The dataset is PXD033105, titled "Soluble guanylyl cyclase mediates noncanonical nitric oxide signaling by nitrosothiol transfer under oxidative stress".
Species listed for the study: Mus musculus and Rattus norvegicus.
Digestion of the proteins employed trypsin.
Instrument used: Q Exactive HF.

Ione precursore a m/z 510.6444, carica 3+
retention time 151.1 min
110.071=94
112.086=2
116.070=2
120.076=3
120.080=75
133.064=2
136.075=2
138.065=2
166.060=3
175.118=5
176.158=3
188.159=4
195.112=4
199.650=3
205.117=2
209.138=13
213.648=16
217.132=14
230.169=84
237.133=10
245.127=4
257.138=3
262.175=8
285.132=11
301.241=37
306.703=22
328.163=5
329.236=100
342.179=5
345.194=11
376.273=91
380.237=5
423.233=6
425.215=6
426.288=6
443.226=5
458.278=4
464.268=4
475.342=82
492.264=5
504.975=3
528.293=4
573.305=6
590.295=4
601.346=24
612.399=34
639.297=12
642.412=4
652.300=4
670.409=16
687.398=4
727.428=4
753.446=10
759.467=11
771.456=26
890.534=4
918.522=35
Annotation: 329.236 (b(1)); 110.071 (imm H); 376.273 (y(1)); 230.169 (cleaved tag); 475.342 (y(2)); 120.080 (imm F); 301.241 (a(1)); 918.522 (b(6)); 612.399 (y(3)); 771.456 (b(5)); 601.346 (y(8)(2+)); 306.703 (y(3)(2+)); 670.409 (b(4)); 217.132 (internal-PF-CO); 209.138 (internal-HV-CO); 285.132 (internal-FH); 759.467 (y(4)); 753.446 (b(5)-H2O); 237.133 (internal-HV); 426.288 (b(2)); 443.226 (internal-PPFT); 342.179 (internal-PPF); 380.237 (y(4)(2+)); 528.293 (b(7)(2+)); 245.127 (internal-PF); 890.534 (a(6)); 590.295 (internal-PPFTF); 642.412 (a(4)); 195.112 (internal-PP); 257.138 (internal-FH-CO)
Sequence: [+229.1629]-VPPFTFHVK[+229.1629] [high]
Chemical formula: C70[13C]8H118N14[15N]2O15; Monoisotopic mass: 1528.9172 Da; Error: -3.8 ppm; Bond coverage: 7 of 8; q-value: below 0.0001; Precursor neutral mass: 1528.911 Da; Order taken from the database: P3-F4